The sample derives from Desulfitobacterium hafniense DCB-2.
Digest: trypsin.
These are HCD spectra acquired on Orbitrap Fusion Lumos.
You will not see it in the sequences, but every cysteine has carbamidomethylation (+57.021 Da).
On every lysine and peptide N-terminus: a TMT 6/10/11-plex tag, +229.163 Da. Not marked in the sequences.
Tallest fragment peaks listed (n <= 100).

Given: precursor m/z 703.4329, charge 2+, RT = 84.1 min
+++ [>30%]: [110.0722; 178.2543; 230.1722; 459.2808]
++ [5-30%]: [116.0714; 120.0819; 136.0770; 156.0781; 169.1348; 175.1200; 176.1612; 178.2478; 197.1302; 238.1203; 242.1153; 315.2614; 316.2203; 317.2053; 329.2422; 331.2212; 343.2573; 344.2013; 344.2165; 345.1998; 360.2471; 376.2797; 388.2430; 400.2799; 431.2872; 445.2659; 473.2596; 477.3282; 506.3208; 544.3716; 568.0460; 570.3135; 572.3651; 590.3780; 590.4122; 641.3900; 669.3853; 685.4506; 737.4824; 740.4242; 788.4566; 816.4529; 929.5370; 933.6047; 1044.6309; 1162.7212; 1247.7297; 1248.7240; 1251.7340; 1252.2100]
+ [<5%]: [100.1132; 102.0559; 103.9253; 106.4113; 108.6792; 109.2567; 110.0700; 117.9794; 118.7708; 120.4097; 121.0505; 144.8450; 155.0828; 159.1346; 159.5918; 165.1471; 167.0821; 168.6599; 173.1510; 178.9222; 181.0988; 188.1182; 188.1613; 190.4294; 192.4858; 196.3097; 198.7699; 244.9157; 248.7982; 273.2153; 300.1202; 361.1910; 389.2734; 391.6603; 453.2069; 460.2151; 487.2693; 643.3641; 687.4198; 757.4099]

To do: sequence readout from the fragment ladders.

Precursor record: m/z 703.4329 | charge 2+ | neutral mass 1404.851 Da.

Take water plus a proton (19.018) as the start and read the y series from the C-terminus:
y1 376.2797: +357.2619 = K(+229.16)
y2 477.3282: +101.0485 = T
y3 590.4122: +113.0840 = L/I
y4 737.4824: +147.0702 = F
y6 933.6047: +196.1223 = a gap (could be P + V, in either order)
Remaining mass between the last y ion and MH+: 472.25 = a gap (could be D + Q, or E + N, or G + W, after taking off the terminal +229.16, in either order)

From the N-terminus, the b series, with one proton (1.007) as its origin:
b1 344.2165: +343.2092 = N with the terminal +229.16
b2 473.2596: +129.0431 = E
b3 570.3135: +97.0539 = P
b4 669.3853: +99.0718 = V
b5 816.4529: +147.0676 = F
b6 929.5370: +113.0841 = L/I
Spacing between the final b ion and MH+ minus water: 458.31 = a gap (could be K(+229.16) + T, in either order)

It matches NEPVFITK, which is 1404.838 Da by calculation. Telling L from I takes more than these masses.

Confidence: secure, 99%
Fragment matches: tag ion (230.17); y1 (376.28); b2 (473.26); b1 (344.22); y6 (933.60); b4 (669.39); a2 (445.27); immonium F (120.08); b5 (816.45); y2 (477.33); a5 (788.46); b6 (929.54); b3 (570.31); y3 (590.41); y4 (737.48); a4 (641.39); y7-H2O (1044.63); a1 (316.22); immonium E (102.06)